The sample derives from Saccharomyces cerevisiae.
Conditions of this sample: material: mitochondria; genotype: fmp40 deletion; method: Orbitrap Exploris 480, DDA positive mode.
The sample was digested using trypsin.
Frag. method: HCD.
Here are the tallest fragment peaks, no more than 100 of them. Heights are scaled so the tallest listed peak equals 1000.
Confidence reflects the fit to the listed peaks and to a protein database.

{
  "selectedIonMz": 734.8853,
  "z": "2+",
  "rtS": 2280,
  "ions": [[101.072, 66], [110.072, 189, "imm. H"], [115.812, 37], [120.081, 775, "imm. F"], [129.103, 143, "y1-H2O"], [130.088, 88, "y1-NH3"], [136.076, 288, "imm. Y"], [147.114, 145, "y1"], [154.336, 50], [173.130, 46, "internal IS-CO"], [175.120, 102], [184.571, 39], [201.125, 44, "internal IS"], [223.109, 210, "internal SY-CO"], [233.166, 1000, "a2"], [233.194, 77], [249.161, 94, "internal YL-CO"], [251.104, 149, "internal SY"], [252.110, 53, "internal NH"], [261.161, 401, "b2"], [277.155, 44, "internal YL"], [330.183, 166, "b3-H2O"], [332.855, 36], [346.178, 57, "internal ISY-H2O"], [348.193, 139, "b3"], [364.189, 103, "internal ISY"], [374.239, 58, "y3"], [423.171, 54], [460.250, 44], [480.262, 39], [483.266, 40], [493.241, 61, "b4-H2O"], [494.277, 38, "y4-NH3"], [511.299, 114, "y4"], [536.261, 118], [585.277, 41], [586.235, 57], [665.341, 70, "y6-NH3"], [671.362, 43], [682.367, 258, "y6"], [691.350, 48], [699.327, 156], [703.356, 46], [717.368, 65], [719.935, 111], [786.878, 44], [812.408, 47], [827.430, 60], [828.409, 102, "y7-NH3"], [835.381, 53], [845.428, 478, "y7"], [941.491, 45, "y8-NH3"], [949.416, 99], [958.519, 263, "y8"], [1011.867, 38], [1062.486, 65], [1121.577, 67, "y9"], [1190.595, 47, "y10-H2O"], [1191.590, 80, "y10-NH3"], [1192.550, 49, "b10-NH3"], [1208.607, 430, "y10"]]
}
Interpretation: FISYLYGNHNIK
Estimated confidence: confident
Mods: none
Calculated monoisotopic mass: 1467.7510 Da
Precursor mass error: +3.4 ppm
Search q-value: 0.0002
From protein: Asparagine--tRNA ligase, mitochondrial (SLM5, P25345)
Precursor neutral mass: 1467.756 Da